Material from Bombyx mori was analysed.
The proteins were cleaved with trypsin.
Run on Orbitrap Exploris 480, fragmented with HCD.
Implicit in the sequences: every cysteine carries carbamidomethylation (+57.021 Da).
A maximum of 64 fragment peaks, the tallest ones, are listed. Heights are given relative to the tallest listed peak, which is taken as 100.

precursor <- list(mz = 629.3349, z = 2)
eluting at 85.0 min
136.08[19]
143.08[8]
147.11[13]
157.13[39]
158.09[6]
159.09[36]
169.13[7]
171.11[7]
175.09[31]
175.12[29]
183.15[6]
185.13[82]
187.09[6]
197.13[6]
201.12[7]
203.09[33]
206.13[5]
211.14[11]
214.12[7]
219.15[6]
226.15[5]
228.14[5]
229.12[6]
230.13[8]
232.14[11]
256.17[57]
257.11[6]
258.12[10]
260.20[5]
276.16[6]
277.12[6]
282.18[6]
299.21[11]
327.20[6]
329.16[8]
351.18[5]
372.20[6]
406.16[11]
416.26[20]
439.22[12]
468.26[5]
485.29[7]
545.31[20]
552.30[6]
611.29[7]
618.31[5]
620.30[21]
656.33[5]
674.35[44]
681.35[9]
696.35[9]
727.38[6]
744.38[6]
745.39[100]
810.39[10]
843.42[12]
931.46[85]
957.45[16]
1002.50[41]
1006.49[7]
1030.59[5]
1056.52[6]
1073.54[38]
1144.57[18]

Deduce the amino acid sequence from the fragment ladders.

Neutral mass 1256.655 Da (precursor m/z 629.3349, 2+).

y series, reading in from the C-terminus, initial value water plus a proton (19.018):
y1 175.12: +156.10 = R
y2 232.14: +57.02 = G
y4 416.26: +184.12 = a gap (could be A + L/I, in either order)
y5 545.31: +129.05 = E
y6 674.35: +129.04 = E
y7 745.39: +71.04 = A
y8 931.46: +186.07 = W
y9 1002.50: +71.04 = A
y10 1073.54: +71.04 = A
y11 1144.57: +71.03 = A
Last y ion to whole peptide (MH+): 113.09 = L/I

Here is the b series, read from the N-terminus and starting from a proton (1.007):
b2 185.13: +184.12 = a gap (could be A + L/I, in either order)
b3 256.17: +71.04 = A
b4 327.20: +71.03 = A

Result: LAAAWAEE<gap 184.12>GR, incomplete where a mass is shown. I and L are not distinguished.

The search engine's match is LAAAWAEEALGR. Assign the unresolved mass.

184.12 = AL (calculated 184.121)
Its calculated mass is 1256.651 Da, and the precursor gives 1256.655.

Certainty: confident, 99%
What each peak is:
ion	m/z
internal-AA	143.08
a_2	157.13
y_1-NH3	158.09
immonium W	159.09
internal-LG	171.11
y_1	175.12
b_2	185.13
internal-AAA	214.12
internal-AW-CO	230.13
y_2	232.14
b_3	256.17
internal-AW	258.12
a_4	299.21
b_4	327.20
y_6-NH3++	329.16
y_4	416.26
y_5	545.31
y_6	674.35
y_7-H2O	727.38
y_7	745.39
y_8	931.46
y_9	1002.50
y_10	1073.54
y_11	1144.57
Probably co-isolated: MAVFEEIYEK (2+), giving y_1 147.11, b_2 203.09, y_2 276.16, y_3 439.22, y_4 552.30, y_5 681.35, y_6 810.39, y_8 1056.52